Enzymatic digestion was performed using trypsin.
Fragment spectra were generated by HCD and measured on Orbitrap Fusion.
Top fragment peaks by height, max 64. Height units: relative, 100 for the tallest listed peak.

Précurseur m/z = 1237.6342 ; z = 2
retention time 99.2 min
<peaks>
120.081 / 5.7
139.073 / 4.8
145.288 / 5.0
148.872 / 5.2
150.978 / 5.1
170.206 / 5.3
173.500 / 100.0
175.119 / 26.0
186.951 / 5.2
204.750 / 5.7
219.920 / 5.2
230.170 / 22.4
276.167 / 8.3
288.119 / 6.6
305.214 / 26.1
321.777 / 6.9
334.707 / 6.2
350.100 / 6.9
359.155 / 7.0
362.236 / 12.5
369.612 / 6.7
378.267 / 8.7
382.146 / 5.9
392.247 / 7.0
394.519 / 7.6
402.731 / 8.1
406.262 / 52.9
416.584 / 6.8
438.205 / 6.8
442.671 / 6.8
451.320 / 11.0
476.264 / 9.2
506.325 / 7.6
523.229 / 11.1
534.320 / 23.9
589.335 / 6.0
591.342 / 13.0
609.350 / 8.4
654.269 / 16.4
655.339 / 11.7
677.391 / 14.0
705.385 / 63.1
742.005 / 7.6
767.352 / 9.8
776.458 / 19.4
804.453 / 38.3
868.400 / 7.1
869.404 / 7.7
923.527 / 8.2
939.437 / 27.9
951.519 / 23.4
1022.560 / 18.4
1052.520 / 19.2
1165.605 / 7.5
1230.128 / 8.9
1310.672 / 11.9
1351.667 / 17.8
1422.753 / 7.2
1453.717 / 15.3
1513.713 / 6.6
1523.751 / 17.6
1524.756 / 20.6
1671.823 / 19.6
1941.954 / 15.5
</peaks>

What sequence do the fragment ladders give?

In neutral form, the 2+ precursor at m/z 1237.6342 has a mass of 2473.254 Da.

y ladder, starting at 19.018 for water plus a proton, read from the C-terminus:
y1 175.119: +156.101 = R
y2 276.167: +101.048 = T
y4 523.229: +247.062 = possibly C(+57.02) + S
y5 654.269: +131.040 = M
y6 767.352: +113.083 = L/I
y7 868.400: +101.048 = T
y8 939.437: +71.037 = A
y9 1052.520: +113.083 = L/I
y10 1165.605: +113.085 = L/I
y? 1351.667: +186.062 = possibly W, or A + D, or E + G
y? 1523.751: +172.084 = possibly A + T
Delta mass, final y ion to intact peptide (MH+): 950.51 = a stretch of undetermined residues

With a proton (1.007) as the starting point, the b ladder from the N-terminus reads:
b1 406.262: +405.255 = T with the terminal +304.21
b2 534.320: +128.058 = Q
b3 591.342: +57.022 = G
b4 705.385: +114.043 = N
b5 804.453: +99.068 = V
b6 951.519: +147.066 = F
b7 1022.560: +71.041 = A
b? 1422.753: +400.193 = a stretch of undetermined residues

b 1022.560 plus y 1351.667 differs from the neutral mass plus two protons by 101.04 = T

These steps get as far as [+304.2071]-TQGNVFAT[186.062]LLATLM[247.062]TR, leaving the gaps open. L = Leu or Ile.

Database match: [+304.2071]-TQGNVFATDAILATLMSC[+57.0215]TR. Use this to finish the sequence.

186.062 Da is DA, whose residues add up to 186.064.
247.062 Da is SC[+57.0215], whose residues add up to 247.063.
Calculated mass 2473.263 Da; observed 2473.254 Da.

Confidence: 0.99
Fragment assignments:
- 175.119: y1
- 276.167: y2
- 523.229: y4
- 654.269: y5
- 767.352: y6
- 868.400: y7
- 939.437: y8
- 1052.520: y9
- 1165.605: y10
- 1351.667: y12
- 1523.751: y14
- 406.262: b1
- 534.320: b2
- 591.342: b3
- 705.385: b4
- 804.453: b5
- 951.519: b6
- 1022.560: b7
- 1422.753: b11
- 378.267: a1
- 506.325: a2
- 677.391: a4
- 776.458: a5
- 923.527: a6
- 288.119: int. ATD
- 359.155: int. ATDA
- 120.081: imm F
- 305.214: tag ion
- 869.404: y7 isotope
- 1524.756: y14 isotope